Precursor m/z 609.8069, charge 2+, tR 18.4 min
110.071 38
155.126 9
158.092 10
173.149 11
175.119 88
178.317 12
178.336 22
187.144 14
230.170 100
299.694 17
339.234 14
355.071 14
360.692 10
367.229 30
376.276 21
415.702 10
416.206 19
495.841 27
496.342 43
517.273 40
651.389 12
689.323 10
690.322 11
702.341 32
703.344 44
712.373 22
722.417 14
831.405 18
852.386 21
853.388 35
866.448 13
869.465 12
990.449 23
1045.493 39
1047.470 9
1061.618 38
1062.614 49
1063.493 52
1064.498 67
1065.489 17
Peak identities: 230.17 = intact tag; 175.12 = y1; 517.27 = y4; 110.07 = Imm-H; 702.34 = b4; 367.23 = b1; 852.39 = y7; 339.23 = a1; 415.70 = b5++; 689.32 = y6; 158.09 = y1-NH3
Sequences that fit: {"[+229.1629]-HYGDQVDR": 0.99}
Molecular formula: C49[13C]4H80N15[15N]O17; Precursor mass error: +0.0 ppm; Share of listed intensity explained: 36%; Backbone bonds with an ion: 5 of 7; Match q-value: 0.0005; Measured neutral mass: 1217.599 Da; Residues the ladder does not order: G3-D4, V6-D7

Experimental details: Sample species: Homo sapiens. Sample conditions: material: cultured cells. Digestion: trypsin. Which instrument and fragmentation? Orbitrap Fusion Lumos and HCD.